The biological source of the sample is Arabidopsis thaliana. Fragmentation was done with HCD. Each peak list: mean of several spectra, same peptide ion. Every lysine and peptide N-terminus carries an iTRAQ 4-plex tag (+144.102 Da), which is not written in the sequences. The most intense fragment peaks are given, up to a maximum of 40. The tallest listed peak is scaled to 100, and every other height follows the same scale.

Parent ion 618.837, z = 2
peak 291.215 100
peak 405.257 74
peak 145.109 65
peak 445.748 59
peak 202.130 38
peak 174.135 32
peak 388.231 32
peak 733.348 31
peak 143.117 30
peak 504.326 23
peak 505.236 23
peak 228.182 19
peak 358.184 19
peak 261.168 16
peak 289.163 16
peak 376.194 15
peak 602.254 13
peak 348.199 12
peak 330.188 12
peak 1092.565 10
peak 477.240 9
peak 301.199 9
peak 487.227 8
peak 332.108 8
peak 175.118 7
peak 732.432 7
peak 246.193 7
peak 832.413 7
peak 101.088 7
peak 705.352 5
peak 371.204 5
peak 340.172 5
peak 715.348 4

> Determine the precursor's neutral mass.
1235.659 Da, obtained as 2 × (m/z − 1.00728).

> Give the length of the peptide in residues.
9 residues long.

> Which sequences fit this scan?
GSSEDLVNK - high

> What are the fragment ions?
  145.109 whole tag
  174.135 a1
  202.130 b1
  261.168 a2
  289.163 b2
  291.215 y1
  332.108 int SED
  348.199 a3
  358.184 b3-H2O
  376.194 b3
  388.231 y2-NH3
  405.257 y2
  477.240 a4
  487.227 b4-H2O
  504.326 y3
  505.236 b4
  602.254 b5-H2O
  705.352 a6
  732.432 y5
  733.348 b6
  832.413 b7

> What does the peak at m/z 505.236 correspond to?
m/z 505.236: b4, the first 4 residues (GSSE), charge 1+.